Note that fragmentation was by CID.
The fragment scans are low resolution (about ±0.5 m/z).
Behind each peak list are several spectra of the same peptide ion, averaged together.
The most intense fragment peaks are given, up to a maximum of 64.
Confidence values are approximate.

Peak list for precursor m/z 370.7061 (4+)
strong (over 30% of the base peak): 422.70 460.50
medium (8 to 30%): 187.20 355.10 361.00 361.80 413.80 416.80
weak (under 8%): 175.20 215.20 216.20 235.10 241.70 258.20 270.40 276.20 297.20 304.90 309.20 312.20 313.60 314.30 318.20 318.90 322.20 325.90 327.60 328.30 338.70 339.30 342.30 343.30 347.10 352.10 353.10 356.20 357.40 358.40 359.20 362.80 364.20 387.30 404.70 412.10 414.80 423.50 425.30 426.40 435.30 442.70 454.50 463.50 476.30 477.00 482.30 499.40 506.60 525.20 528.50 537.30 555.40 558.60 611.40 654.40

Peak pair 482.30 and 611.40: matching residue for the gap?
The spacing of 129.10 matches glutamate (E), whose residue mass is 129.04.

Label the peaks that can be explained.
312.20 [y2+], 482.30 [y4+], 611.40 [y5+], 413.80 [y7++], 463.50 [y8++], 422.70 [y11+++], 460.50 [y12+++], 215.20 [b2+], 654.40 [b6+], 528.50 [b10++], 416.80 [y11-H2O+++], 537.30 [b5-H2O+], 187.20 [a2+], 343.30 [a3+]

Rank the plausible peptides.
{"TIRPSVSQEGIHR": "99%"}

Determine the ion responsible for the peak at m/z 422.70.
The ion observed at m/z 422.70 is y11+++. It represents the last 11 residues (RPSVSQEGIHR), charge 3+.

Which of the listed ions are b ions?
b2, b6 and b10.